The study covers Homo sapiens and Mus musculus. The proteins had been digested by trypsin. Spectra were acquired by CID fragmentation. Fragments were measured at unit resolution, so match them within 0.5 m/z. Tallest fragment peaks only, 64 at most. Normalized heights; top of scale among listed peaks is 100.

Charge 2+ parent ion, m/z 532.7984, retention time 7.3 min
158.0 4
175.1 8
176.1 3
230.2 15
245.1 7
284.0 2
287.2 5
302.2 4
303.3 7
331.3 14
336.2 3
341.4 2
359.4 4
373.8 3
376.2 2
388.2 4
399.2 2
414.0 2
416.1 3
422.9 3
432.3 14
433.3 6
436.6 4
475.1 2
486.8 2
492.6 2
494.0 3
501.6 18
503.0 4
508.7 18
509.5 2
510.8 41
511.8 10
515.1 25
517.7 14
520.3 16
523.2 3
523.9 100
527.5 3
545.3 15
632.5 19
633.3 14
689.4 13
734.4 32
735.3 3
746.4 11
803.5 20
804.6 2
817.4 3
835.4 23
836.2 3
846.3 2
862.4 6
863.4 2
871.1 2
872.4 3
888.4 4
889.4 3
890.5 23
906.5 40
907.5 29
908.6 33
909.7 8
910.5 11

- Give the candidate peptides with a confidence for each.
  [+229.1629]-TTAVSSNR, 0.85

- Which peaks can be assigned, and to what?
  158.0 -> y1-17; 175.1 -> y1; 303.3 -> a1; 331.3 -> b1; 376.2 -> y3; 432.3 -> b2; 523.9 -> parent-18^2; 545.3 -> y5-17; 633.3 -> y6; 689.4 -> b5; 734.4 -> y7; 735.3 -> y7+i; 890.5 -> b7

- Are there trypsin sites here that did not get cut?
  Zero missed sites.